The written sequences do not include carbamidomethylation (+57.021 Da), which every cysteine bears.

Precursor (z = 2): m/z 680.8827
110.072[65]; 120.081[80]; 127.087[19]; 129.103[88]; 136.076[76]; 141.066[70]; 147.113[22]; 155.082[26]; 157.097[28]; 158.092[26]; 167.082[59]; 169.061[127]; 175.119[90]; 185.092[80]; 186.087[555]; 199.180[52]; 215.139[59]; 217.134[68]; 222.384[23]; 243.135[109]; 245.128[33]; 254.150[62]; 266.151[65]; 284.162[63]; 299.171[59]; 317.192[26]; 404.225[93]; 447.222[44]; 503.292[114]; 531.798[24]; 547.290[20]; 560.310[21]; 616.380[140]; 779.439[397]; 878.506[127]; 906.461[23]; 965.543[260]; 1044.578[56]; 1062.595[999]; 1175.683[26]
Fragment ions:
  136.076 immonium Y
  157.097 int(PS-CO)
  158.092 a2
  167.082 int(PS-H2O)
  169.061 b2-NH3
  175.119 y1
  185.092 int(PS)
  186.087 b2
  266.151 int(PSV-H2O)
  284.162 int(PSV)
  299.171 b3
  317.192 y3
  404.225 y4
  447.222 int(PSVY)
  503.292 y5
  531.798 y10++
  560.310 int(PSVYI)
  616.380 y6
  779.439 y7
  878.506 y8
  965.543 y9
  1044.578 b10
  1062.595 y10
  1175.683 y11
Possible identities:
1. ANLPSVYIVSAAR: 99%
PTMs: none | Precursor mass error: -0.1 ppm | Bond coverage: 10 of 12 | Source protein: acetyl-CoA C-acetyltransferase (BJF96_g4310, A0A2J8ECN1) | Species: Verticillium dahliae | Order not shown by the fragments: A1-N2

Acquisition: Sampled organism(s): Verticillium dahliae JR2. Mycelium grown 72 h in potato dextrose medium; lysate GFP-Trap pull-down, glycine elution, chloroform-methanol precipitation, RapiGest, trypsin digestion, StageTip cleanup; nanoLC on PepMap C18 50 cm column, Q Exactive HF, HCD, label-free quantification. Sample details: strain: JR2; material: mycelium; medium: potato dextrose medium; time: 72 h growth; extract: GFP-Trap affinity pull-down. The digest was prepared with trypsin. MS used: Q Exactive HF. Multiply charged fragments may be listed at their singly charged m/z, since the data were charge-deconvoluted.